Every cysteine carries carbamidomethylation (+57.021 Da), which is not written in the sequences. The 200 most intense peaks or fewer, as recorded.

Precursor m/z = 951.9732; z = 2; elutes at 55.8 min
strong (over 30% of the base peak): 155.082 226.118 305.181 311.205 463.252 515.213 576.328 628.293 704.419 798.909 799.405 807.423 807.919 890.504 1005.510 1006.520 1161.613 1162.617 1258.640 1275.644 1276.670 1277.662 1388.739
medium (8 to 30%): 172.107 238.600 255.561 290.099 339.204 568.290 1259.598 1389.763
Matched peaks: y3 305.181, y5 463.252, y6 576.328, y7 704.419, y9 890.504, y10 1005.510, y12 1161.613, y13 1275.644, y14 1388.739, y17(2+) 807.423, b3 290.099, b6 515.213, b7 628.293, y13-NH3 1258.640, y17-NH3(2+) 798.909, PG internal 155.082, PGA internal 226.118, PGAL internal 339.204, y17-NH3(2+) 13C 799.405, y17(2+) 13C 807.919, y10 13C 1006.520, y12 13C 1162.617
Matches:
1) SSDPGALNGVDADKLSASAK | confident
Mods: none
Calculated monoisotopic mass: 1901.9330 Da
Precursor error: -0.6 ppm
Explained intensity: 80%
Cleavages seen: 10 of 19
Species: Streptococcus pneumoniae
Precursor neutral mass: 1901.932 Da
Stretches of unproven order: S1-D3, P4-A6, G9-V10, A12-D13, S16-A17, S18-K20

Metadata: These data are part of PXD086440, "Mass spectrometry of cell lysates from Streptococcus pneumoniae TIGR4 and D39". The study's record names Streptococcus pneumoniae TIGR4 and Streptococcus pneumoniae D39. Experimental condition: strain: TIGR4; genotype: wild type; material: cell lysate; extract: size-exclusion fractions 4-5, >10 kDa, SDS-PAGE band. Protease for the digest: trypsin. The peptides were measured on Q Exactive HF.